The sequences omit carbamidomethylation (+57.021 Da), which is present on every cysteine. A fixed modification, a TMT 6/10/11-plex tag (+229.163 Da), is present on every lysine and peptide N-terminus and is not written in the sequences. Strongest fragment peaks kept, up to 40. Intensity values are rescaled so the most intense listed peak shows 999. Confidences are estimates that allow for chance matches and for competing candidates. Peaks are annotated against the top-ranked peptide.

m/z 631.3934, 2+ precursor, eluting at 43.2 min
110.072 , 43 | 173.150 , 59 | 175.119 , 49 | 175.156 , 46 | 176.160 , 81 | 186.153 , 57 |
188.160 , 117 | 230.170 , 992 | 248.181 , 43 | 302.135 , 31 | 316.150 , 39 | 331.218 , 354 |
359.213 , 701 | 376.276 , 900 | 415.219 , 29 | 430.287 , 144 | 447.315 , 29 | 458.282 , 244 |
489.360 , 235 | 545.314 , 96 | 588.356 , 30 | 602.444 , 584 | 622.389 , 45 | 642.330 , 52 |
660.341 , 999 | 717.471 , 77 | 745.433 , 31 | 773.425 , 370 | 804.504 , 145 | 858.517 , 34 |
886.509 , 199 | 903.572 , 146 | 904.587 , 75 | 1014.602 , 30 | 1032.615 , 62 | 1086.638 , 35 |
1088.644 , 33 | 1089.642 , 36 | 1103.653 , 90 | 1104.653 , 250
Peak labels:
y1 +K	376.276
y2 +I	489.360
y3 +L	602.444
y4 +D	717.471
y5 +S	804.504
y6 +V	903.572
b1 +E	359.213
b2 +V	458.282
b3 +S	545.314
b4 +D	660.341
b5 +L	773.425
b6 +I	886.509
b4-18	642.330
a1	331.218
a2	430.287
a5	745.433
a6	858.517
p-18(2+)	622.389
int. VSD	302.135
int. SDL	316.150
int. VSDL	415.219
cleaved tag	230.170
Proposed peptide: EVSDLIK
Assignment confidence: 75%
Runners-up: EVSDLLK, 10%; EVSDILK, 10%
I/L variants: identical fragment masses.
Measured neutral mass: 1260.772 Da

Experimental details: Sample species: Mus musculus. Sample conditions: strain: C57BL/6 background; material: tibialis anterior muscle; health: mixed: healthy and Duchenne muscular dystrophy models; multiplexed genotypes: wild type, mdx, mdx52 (3 mice each); fraction: IEF fraction 36. The peptides result from digestion with trypsin. Acquired on Q Exactive with HCD.